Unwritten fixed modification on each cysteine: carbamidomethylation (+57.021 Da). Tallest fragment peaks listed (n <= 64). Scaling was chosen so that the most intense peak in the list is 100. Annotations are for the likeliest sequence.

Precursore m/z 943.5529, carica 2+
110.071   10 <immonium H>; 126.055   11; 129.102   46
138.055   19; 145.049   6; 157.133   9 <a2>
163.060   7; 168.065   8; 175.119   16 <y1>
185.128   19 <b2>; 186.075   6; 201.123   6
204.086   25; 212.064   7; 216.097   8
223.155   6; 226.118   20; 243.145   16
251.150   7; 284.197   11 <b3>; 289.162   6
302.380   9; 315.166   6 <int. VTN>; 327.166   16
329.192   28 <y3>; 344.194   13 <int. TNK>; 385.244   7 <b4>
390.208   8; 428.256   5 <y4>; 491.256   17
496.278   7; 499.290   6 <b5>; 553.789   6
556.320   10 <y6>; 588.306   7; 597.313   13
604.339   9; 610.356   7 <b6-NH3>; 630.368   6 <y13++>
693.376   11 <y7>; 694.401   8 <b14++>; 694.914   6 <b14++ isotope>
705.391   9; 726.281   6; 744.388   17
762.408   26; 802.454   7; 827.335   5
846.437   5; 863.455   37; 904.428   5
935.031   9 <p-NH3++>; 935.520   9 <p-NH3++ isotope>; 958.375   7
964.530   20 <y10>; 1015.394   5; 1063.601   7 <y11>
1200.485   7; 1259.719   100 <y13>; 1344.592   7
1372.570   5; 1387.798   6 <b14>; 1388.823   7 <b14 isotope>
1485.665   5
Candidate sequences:
  ALVTNKPVVSALHGAVPGR 99%
Precursor mass error: +0.8 ppm; Precursor neutral mass: 1885.091 Da; Residues the ladder does not order: A1-L2, P7-V8, S10-L12, P17-G18

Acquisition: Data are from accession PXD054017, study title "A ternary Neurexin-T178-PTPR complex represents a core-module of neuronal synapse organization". Species in the dataset: Mus musculus and Rattus norvegicus. The sample: material: brain membrane fraction; treatment: none (input membranes); method: Q Exactive HF-X, HCD top25. Proteolysis was carried out with trypsin. Frag. method: HCD.